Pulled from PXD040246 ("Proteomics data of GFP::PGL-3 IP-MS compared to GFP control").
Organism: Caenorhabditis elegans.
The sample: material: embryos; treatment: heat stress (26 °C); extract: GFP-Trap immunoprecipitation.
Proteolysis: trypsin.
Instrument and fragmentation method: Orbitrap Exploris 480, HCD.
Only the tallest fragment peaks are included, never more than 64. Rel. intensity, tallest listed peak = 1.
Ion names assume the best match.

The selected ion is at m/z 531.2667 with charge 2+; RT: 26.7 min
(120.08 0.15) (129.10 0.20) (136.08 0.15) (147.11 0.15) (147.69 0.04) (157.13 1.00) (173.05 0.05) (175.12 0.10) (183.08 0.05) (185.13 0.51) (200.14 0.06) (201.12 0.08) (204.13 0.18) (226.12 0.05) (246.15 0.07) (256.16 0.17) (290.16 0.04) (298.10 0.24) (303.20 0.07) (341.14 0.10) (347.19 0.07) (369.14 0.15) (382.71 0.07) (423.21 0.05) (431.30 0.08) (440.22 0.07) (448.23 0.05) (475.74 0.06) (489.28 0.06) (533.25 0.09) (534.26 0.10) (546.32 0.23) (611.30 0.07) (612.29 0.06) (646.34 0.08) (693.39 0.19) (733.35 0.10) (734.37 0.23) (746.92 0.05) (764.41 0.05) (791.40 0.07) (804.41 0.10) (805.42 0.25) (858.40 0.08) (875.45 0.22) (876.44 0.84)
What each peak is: y1 +K = 147.11, y2 +G = 204.13, y3 +V = 303.20, y4 +K = 431.30, y5 +D = 546.32, y6 +F = 693.39, y7^2 +A = 382.71, b2 +(-17.03)-QA = 183.08, b3 +D = 298.10, b4 +A = 369.14, b8 = 858.40, y1-18 = 129.10, a4 = 341.14, immonium F = 120.08
Suggested sequence: (-17.03)-QADAFDKVGK - very strong
Mods: cyclisation to pyroglutamate on the N-terminus
Molecular formula: C47H72N12O16
Calculated monoisotopic mass: 1060.5189 Da
Precursor error: -0.1 ppm
Explained intensity: 28%
Bond coverage: 8 of 9
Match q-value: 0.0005
Taxon: Caenorhabditis elegans
Residues whose order the peaks leave open: Q1-A2